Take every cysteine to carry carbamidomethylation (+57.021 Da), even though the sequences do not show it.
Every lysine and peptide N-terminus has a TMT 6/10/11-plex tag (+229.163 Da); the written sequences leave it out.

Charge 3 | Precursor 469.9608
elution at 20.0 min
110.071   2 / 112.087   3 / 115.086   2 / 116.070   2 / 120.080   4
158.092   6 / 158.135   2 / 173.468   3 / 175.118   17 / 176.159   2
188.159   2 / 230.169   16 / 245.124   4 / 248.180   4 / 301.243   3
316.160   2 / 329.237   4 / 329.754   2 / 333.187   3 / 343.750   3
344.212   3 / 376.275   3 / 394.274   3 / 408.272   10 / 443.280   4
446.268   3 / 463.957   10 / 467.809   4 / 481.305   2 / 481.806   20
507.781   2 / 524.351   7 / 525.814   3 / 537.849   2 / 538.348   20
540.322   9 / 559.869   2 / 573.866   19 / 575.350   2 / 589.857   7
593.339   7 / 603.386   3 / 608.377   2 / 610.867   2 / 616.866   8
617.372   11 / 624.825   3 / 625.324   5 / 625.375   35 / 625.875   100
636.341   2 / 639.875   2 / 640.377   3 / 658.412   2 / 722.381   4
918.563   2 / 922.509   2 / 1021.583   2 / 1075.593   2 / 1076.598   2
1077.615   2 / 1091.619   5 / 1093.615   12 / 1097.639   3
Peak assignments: 481.81 = b4^2; 538.35 = b5^2; 573.87 = b6^2; 175.12 = y1; 230.17 = cleaved tag; 408.27 = b3^2; 463.96 = parent-18^3; 540.32 = y7^2; 593.34 = y5; 158.09 = y1-17; 120.08 = immonium F; 245.12 = y2-17; 329.24 = b1; 722.38 = y6; 112.09 = immonium R-17; 301.24 = a1; 343.75 = b2^2; 446.27 = y4; 333.19 = y3; 316.16 = y3-17; 608.38 = b7-18^2
Match: VKEFLASR 99%
Modifications: only the fixed ones
Precursor mass error: -3.2 ppm
Explained intensity: 38%
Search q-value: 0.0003
Species: Chaetomium thermophilum

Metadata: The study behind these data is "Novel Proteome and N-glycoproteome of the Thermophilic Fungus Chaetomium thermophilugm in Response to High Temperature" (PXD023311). In terms of species, the sample is from Thermochaetoides thermophila. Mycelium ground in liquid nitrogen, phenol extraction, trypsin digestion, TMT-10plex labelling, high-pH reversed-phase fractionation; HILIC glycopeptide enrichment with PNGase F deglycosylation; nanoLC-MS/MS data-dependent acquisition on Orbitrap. Conditions of this sample: strain: CGMCC 3.17990; material: mycelium; medium: CCM medium; time: 3 days growth; temperature: 30, 50 and 55 °C mixed in one TMT set; fraction: 11. Digested with trypsin. Fragmentation was carried out by HCD, with Q Exactive Plus as the instrument.